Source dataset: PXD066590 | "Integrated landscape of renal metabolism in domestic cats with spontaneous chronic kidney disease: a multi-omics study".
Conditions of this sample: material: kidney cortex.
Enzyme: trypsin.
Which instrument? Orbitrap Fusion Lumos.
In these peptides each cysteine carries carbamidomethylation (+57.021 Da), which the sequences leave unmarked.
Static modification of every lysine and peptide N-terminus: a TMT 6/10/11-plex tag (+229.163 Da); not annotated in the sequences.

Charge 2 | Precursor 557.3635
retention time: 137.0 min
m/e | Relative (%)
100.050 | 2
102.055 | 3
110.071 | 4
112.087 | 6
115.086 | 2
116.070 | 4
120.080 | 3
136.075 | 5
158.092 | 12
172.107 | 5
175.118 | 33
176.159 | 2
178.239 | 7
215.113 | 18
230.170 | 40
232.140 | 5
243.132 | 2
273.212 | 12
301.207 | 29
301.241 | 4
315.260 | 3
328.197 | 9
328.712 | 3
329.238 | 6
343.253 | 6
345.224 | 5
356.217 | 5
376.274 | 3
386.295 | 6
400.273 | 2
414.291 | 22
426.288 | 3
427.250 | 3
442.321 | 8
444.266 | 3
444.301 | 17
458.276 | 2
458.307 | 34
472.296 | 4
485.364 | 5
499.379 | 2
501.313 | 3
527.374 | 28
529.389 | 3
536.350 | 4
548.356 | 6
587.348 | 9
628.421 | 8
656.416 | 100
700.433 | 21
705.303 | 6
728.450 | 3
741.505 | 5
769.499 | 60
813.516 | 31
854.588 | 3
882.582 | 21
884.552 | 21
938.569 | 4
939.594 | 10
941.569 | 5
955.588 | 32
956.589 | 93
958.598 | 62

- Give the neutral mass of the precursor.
  1112.712 Da, from (m/z − 1.00728) × 2.

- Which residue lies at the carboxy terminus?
  That is arginine (R).

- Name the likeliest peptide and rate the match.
  ALLEILGR
P(correct): 0.98

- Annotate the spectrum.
  656.416 [b4]; 769.499 [b5]; 230.170 [intact tag]; 458.307 [y4]; 175.118 [y1]; 813.516 [y7]; 301.207 [b1]; 527.374 [b3]; 414.291 [b2]; 882.582 [b6]; 700.433 [y6]; 215.113 [y2-NH3]; 158.092 [y1-NH3]; 273.212 [a1]; 587.348 [y5]; 328.197 [y3-NH3]; 628.421 [a4]; 548.356 [p-H2O++]; 112.087 [imm R-NH3]; 386.295 [a2]; 232.140 [y2]; 356.217 [int. LLE]; 345.224 [y3]; 741.505 [a5]; 854.588 [a6]; 102.055 [imm E]; 499.379 [a3]; 243.132 [int. LE]

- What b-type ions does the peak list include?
  b1, b2, b3, b4, b5 and b6.

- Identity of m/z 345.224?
  The ion y3 gives the peak at m/z 345.224; it corresponds to the last 3 residues (LGR), charge 1+.